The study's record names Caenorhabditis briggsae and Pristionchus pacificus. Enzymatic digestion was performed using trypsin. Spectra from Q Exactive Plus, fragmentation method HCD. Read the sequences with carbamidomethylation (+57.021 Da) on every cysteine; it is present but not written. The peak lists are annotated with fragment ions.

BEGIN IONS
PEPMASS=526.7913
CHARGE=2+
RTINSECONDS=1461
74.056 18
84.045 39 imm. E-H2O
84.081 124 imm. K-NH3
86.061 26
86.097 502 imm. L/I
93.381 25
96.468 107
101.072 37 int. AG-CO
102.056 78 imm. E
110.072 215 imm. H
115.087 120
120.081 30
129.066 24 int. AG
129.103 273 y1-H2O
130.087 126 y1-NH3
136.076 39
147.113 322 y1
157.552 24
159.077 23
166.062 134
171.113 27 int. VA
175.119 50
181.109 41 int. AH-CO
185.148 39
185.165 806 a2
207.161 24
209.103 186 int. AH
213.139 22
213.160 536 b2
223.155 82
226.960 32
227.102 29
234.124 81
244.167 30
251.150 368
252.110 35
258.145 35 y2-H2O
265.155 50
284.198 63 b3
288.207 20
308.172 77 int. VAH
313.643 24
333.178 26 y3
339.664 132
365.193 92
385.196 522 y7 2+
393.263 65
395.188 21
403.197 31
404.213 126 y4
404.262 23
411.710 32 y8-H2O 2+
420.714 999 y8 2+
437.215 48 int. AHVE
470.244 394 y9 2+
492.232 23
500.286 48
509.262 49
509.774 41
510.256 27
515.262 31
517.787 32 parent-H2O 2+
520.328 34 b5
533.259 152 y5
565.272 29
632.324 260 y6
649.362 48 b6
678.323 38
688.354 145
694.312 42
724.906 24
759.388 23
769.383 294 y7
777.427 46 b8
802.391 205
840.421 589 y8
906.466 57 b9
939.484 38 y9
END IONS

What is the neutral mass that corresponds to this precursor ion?
1051.568 Da [(m/z − 1.00728) × 2].

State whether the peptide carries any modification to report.
Negative.

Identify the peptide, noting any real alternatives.
- LVAHVEAGEK: secure, 99%

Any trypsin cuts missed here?
There are none.